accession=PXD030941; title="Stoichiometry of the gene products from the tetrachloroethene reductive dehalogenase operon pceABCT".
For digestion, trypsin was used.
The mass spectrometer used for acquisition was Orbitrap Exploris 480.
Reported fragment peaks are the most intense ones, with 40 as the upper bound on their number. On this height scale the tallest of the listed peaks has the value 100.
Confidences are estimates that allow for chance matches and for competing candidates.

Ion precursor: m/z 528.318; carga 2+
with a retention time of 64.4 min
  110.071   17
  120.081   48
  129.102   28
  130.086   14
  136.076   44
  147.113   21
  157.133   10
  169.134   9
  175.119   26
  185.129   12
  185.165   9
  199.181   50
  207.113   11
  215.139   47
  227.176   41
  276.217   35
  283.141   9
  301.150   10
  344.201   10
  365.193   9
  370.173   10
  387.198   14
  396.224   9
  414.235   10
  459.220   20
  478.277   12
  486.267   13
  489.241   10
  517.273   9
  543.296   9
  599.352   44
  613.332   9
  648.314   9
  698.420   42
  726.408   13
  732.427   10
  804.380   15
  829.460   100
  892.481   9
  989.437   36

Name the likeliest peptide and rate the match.
IIMVLVPDR
Confidence in the match: very strong

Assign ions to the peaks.
m/z 175.119: y1
m/z 199.181: a2
m/z 227.176: b2
m/z 344.201: internal IMV
m/z 370.173: y3-NH3
m/z 387.198: y3
m/z 486.267: y4
m/z 599.352: y5
m/z 698.420: y6
m/z 829.460: y7

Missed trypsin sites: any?
None were missed.